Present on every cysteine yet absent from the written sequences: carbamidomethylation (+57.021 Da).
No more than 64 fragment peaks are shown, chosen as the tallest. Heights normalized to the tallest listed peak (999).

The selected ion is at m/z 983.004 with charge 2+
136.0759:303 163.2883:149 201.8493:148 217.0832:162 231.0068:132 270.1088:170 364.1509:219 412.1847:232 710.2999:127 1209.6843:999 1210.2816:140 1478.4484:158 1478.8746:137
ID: TDFYQTPSTVIASFFLK
Confidence in the match: 0.60
Runners-up: anything else - 0.40
Measured neutral mass: 1963.993 Da
Peaks accounted for: 1209.6843 y11; 217.0832 b2 +TD; 364.1509 b3 +F; 136.0759 immonium Y

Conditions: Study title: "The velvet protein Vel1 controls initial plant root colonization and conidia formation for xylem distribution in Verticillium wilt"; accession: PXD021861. Biological source: Verticillium dahliae JR2. Conditions of this sample: strain: JR2; material: mycelium; medium: potato dextrose medium; time: 72 h growth; extract: GFP-Trap affinity pull-down. The digest was prepared with trypsin. The experiment used Q Exactive HF as its mass spectrometer. Charge deconvolution was applied to those fragments whose charge was readable.